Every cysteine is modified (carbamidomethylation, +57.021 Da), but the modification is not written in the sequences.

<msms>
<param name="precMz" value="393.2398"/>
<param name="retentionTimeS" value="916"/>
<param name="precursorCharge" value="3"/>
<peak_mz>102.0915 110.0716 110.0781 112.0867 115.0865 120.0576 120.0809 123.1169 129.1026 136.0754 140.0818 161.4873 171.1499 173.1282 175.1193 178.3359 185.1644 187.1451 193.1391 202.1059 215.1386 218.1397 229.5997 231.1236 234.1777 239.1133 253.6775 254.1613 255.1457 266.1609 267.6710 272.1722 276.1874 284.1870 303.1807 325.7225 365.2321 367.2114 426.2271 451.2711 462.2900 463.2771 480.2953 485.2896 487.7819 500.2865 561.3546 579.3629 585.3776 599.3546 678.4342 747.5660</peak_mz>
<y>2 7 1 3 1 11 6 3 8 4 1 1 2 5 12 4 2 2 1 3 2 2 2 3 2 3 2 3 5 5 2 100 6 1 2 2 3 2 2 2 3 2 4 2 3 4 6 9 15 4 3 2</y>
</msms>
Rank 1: KHTLVVLDPR
Assignment confidence: 0.99
Molecular formula: C53H92N16O14
Calculated mass: 1176.6979 Da
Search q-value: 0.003
Taxon: Homo sapiens
Order taken from the database: K1-H2, L7-D8
Explained peaks: 110.0716: imm. H | 112.0867: imm. R-NH3 | 175.1193: y1 | 187.1451: TL-CO internal | 215.1386: TL internal | 239.1133: HT internal | 254.1613: y2-H2O | 255.1457: y2-NH3 | 266.1609: b2 | 272.1722: y2 | 367.2114: b3 | 451.2711: HTLV internal | 462.2900: b4-H2O | 480.2953: b4 | 500.2865: y4 | 561.3546: b5-H2O | 579.3629: b5 | 599.3546: y5 | 678.4342: b6

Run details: The sample derives from Homo sapiens. Sample conditions: material: sperm; extract: acid-extracted protamines, gel bands of protamine 1 and 2. Protein digestion was performed with trypsin. Measured on Orbitrap Fusion Lumos.